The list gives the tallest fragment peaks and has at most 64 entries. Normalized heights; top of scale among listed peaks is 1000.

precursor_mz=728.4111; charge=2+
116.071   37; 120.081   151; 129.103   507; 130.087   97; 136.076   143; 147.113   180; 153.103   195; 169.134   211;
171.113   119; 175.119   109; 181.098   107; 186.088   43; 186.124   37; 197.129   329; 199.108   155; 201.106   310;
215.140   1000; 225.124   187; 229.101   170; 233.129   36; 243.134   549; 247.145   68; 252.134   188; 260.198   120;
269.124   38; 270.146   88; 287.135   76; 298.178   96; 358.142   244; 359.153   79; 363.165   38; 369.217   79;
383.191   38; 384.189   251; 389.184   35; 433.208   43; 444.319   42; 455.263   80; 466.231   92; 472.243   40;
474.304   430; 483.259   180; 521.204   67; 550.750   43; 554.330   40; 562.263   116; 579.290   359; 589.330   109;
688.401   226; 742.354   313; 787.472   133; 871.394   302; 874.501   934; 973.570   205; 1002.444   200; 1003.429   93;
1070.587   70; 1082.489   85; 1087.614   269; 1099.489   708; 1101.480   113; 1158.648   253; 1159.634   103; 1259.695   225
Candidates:
1. VPTANVSVVD(+14.02)LTAR (40%)
2. VPTANVSVVDLTAR(+14.02) (15%)
Same sequence; the site is what is uncertain.
Observed mass: 1454.808 Da
Ion assignments, assuming the first:
116.071   37 [?]; 120.081   151 [?]; 129.103   507 [?]; 130.087   97 [?]; 136.076   143 [?]; 147.113   180 [?]; 153.103   195 [?]; 169.134   211 [a2];
171.113   119 [?]; 175.119   109 [y1]; 181.098   107 [?]; 186.088   43 [?]; 186.124   37 [?]; 197.129   329 [b2]; 199.108   155 [?]; 201.106   310 [?];
215.140   1000 [?]; 225.124   187 [?]; 229.101   170 [?]; 233.129   36 [?]; 243.134   549 [?]; 247.145   68 [?]; 252.134   188 [int PTA-H2O]; 260.198   120 [?];
269.124   38 [int TAN-H2O]; 270.146   88 [int PTA]; 287.135   76 [int TAN]; 298.178   96 [b3]; 358.142   244 [?]; 359.153   79 [?]; 363.165   38 [?]; 369.217   79 [b4];
383.191   38 [?]; 384.189   251 [int PTAN]; 389.184   35 [?]; 433.208   43 [?]; 444.319   42 [?]; 455.263   80 [a5]; 466.231   92 [b5-NH3]; 472.243   40 [?];
474.304   430 [?]; 483.259   180 [b5]; 521.204   67 [?]; 550.750   43 [?]; 554.330   40 [?]; 562.263   116 [?]; 579.290   359 [?]; 589.330   109 [y5];
688.401   226 [y6]; 742.354   313 [?]; 787.472   133 [y7]; 871.394   302 [?]; 874.501   934 [y8]; 973.570   205 [y9]; 1002.444   200 [?]; 1003.429   93 [?];
1070.587   70 [y10-NH3]; 1082.489   85 [?]; 1087.614   269 [y10]; 1099.489   708 [?]; 1101.480   113 [?]; 1158.648   253 [y11]; 1159.634   103 [?]; 1259.695   225 [y12]

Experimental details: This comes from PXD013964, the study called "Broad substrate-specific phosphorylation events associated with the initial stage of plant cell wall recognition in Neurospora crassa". The material is from Neurospora crassa. Sample details: strain: FGSC 2489; genotype: wild type; medium: Vogel's salts, pre-grown on 2% sucrose; treatment: cellobiose; dose: 0.5%; time: 2 minute. The proteins had been digested by trypsin. Recorded on Q Exactive.